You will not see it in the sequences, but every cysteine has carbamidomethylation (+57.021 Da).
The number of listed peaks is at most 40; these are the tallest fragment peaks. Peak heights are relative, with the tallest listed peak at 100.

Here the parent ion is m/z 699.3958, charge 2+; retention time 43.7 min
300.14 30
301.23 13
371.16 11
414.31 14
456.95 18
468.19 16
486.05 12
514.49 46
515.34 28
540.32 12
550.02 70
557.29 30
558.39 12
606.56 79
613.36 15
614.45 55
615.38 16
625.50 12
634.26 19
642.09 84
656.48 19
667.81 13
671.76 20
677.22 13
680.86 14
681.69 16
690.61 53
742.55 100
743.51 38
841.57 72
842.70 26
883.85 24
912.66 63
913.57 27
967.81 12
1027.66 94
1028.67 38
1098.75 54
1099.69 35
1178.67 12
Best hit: DALADAVKVTLGPK [0.99]
Molecular formula: C62H108N16O20; Precursor error: -11.1 ppm; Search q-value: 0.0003; Neutral mass: 1396.777 Da; Peptide ends: one end was not made by the enzyme
Ions assigned:
- b3, 300.14
- y3, 301.23
- b4, 371.16
- y4, 414.31
- y9^2+, 456.95
- b5-H2O, 468.19
- y10^2+, 514.49
- y5, 515.34
- b6-NH3 or b11-H2O^2+, 540.32
- y11^2+, 550.02
- b6, 557.29
- b6 isotope, 558.39
- y12^2+, 606.56
- y6, 614.45
- y6 isotope, 615.38
- y13^2+, 642.09
- b7, 656.48
- precursor-H2O^2+, 690.61
- y7, 742.55
- y7 isotope, 743.51
- y8, 841.57
- y8 isotope, 842.70
- y9, 912.66
- y9 isotope, 913.57
- y10, 1027.66
- y10 isotope, 1028.67
- y11, 1098.75
- y11 isotope, 1099.69

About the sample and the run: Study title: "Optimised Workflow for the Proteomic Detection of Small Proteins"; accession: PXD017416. Sample from Bacillus subtilis subsp. subtilis str. 168. Recorded for this sample: strain: 168 trp+; material: cells (intracellular proteins); extract: Arg-C digest; method: LTQ Orbitrap Elite, CID. These are CID spectra. Low-resolution MS/MS; allow 0.5 m/z on fragment masses.